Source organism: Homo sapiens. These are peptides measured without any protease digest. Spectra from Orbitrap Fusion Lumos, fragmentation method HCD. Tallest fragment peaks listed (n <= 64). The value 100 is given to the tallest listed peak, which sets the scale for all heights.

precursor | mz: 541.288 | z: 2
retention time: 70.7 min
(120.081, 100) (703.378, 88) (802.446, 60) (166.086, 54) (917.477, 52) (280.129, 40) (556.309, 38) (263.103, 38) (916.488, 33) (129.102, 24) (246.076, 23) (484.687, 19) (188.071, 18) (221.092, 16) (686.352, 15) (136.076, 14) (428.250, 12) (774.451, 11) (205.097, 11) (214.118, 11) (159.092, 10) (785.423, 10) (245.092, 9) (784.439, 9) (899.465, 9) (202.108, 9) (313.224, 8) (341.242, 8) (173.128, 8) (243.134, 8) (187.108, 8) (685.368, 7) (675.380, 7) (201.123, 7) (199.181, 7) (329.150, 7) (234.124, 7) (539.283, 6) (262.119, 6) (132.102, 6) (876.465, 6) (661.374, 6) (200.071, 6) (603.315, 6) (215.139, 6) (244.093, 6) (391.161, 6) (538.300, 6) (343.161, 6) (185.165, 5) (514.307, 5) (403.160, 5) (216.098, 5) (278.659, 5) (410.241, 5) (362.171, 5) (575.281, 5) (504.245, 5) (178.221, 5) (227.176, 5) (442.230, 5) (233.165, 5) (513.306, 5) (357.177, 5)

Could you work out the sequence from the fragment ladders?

Precursor (2+) at m/z 541.288: neutral mass 1080.561 Da.

b ladder, starting at 1.007 for a proton, read from the N-terminus:
b 313.224: +312.217 = perhaps R + R
b 428.250: +115.026 = D
b 556.309: +128.059 = Q
b 703.378: +147.069 = F
b 802.446: +99.068 = V
b 916.488: +114.042 = N
(MH+ - H2O) less the final b ion: 147.07 = F

Sequence with mass gaps: [312.217 Da]DQFVNF.

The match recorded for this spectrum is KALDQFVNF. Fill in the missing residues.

KAL accounts for the 312.217 gap (calc. 312.216).
Calculated mass 1080.560 Da; observed 1080.561 Da.

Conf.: 0.99
Matched peaks: {"120.081": "immonium F", "166.086": "y1", "214.118": "VN internal", "216.098": "DQ-CO internal", "244.093": "DQ internal", "262.119": "y2-H2O", "263.103": "y2-NH3", "278.659": "b5^2", "280.129": "y2", "313.224": "b3", "357.177": "LDQ internal", "362.171": "y3-NH3", "391.161": "DQF internal", "410.241": "b4-H2O", "428.250": "b4", "504.245": "LDQF internal", "538.300": "b5-H2O", "539.283": "b5-NH3", "556.309": "b5", "675.380": "a6", "685.368": "b6-H2O", "686.352": "b6-NH3", "703.378": "b6", "774.451": "a7", "784.439": "b7-H2O", "785.423": "b7-NH3", "802.446": "b7", "899.465": "b8-NH3", "916.488": "b8"}